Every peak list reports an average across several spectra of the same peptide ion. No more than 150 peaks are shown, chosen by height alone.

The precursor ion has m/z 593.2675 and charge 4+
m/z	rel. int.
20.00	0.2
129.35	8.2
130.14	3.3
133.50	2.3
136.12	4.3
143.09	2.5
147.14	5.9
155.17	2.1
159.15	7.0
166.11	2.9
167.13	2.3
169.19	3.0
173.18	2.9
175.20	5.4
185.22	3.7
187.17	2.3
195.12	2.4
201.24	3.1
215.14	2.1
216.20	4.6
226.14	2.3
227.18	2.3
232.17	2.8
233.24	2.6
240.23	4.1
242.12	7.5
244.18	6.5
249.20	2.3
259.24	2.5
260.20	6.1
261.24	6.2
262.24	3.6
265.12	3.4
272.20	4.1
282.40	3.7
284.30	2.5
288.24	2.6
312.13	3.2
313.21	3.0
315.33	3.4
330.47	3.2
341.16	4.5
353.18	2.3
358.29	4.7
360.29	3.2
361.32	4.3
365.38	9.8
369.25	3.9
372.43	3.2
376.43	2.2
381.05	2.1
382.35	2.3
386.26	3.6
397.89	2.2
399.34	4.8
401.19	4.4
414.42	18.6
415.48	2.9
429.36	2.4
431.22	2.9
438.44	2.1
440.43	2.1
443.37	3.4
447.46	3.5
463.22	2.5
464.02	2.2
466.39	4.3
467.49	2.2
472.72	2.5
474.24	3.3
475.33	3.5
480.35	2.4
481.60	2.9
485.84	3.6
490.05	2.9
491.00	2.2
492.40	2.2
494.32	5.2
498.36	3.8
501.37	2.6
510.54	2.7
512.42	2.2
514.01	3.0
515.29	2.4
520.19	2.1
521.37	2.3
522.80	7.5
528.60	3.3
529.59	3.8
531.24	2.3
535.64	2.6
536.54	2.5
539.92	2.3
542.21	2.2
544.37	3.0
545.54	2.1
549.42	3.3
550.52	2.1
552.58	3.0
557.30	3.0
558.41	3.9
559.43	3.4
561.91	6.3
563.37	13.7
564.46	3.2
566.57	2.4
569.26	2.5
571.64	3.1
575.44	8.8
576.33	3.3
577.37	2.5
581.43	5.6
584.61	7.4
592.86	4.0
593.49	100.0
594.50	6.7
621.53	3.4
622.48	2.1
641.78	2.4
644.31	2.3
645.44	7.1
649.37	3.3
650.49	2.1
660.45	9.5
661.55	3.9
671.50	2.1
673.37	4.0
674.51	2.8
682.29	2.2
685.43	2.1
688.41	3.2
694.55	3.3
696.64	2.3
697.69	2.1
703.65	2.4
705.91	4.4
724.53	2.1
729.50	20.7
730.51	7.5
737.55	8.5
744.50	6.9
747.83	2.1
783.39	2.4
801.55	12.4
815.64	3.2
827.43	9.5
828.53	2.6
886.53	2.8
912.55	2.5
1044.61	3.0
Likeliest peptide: EFSAGHATEQEQ[Deamidated]PAAAAGDDAAPK (prob. 55%) / EFSAGHATEQ[Deamidated]EQPAAAAGDDAAPK (prob. 30%)
Peak annotations under the best match:
y1	147.14
y2	244.18
a2	249.20
y4	386.26
b5	492.40
y5	501.37
y7	673.37
y8	744.50
b8	801.55
y10	886.53

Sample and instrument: The sample derives from Zea mays. Acquired with HCD fragmentation. The fragment scans are low resolution (about ±0.5 m/z).